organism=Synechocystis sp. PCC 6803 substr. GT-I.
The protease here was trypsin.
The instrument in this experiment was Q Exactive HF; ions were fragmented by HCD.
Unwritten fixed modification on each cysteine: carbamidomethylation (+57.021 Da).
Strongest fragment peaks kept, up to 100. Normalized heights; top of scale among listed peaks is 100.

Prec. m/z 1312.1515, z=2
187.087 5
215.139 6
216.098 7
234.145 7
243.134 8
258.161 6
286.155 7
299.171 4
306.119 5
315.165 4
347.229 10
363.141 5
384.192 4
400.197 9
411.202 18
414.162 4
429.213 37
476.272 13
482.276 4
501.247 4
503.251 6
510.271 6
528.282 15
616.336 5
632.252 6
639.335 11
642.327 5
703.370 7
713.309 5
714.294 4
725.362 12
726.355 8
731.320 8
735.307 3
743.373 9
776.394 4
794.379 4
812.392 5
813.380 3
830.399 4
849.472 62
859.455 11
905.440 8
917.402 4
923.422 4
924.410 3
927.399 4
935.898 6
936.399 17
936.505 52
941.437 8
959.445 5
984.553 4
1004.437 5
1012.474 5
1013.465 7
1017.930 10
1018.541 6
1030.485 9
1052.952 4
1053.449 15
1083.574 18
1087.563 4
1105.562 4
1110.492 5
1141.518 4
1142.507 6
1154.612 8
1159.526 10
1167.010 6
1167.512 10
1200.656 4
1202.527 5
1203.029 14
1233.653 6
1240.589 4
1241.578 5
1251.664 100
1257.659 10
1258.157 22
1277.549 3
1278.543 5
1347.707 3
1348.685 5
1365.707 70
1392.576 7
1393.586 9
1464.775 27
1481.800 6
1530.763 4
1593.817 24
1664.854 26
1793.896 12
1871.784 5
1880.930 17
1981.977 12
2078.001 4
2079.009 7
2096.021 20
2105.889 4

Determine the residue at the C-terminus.
Lysine (K).

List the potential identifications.
  EIWVNTSEAEVNPAFSPLYELSK [very high]

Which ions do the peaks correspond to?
{"y2": 234.145, "y3": 347.229, "y4": 476.272, "y5": 639.335, "y7": 849.472, "y8": 936.505, "y9": 1083.574, "y10": 1154.612, "y11": 1251.664, "y12": 1365.707, "y13": 1464.775, "y14": 1593.817, "y15": 1664.854, "y16": 1793.896, "y17": 1880.930, "y18": 1981.977, "y19": 2096.021, "b2": 243.134, "b3": 429.213, "b4": 528.282, "b5": 642.327, "b6": 743.373, "b7": 830.399, "b8": 959.445, "b9": 1030.485, "b10": 1159.526, "y11-H2O": 1233.653, "y12-H2O": 1347.707, "y12-NH3": 1348.685, "y19-H2O": 2078.001, "y19-NH3": 2079.009, "b3-H2O": 411.202, "b4-H2O": 510.271, "b6-H2O": 725.362, "b7-H2O": 812.392, "b7-NH3": 813.380, "b8-H2O": 941.437, "b9-H2O": 1012.474, "b9-NH3": 1013.465, "b10-H2O": 1141.518, "b10-NH3": 1142.507, "b11-H2O": 1240.589, "b11-NH3": 1241.578, "a2": 215.139, "int NT": 216.098, "int WV-CO": 258.161, "int WV": 286.155, "int VNT": 315.165, "int WVN": 400.197, "int WVNT": 501.247, "int PLYE": 503.251, "int PLYEL": 616.336, "int PLYELS": 703.370}

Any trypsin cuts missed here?
Missed cleavages: none.

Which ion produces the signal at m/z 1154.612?
Ion y10 is the peak at m/z 1154.612: the last 10 residues (AFSPLYELSK), charge 1+.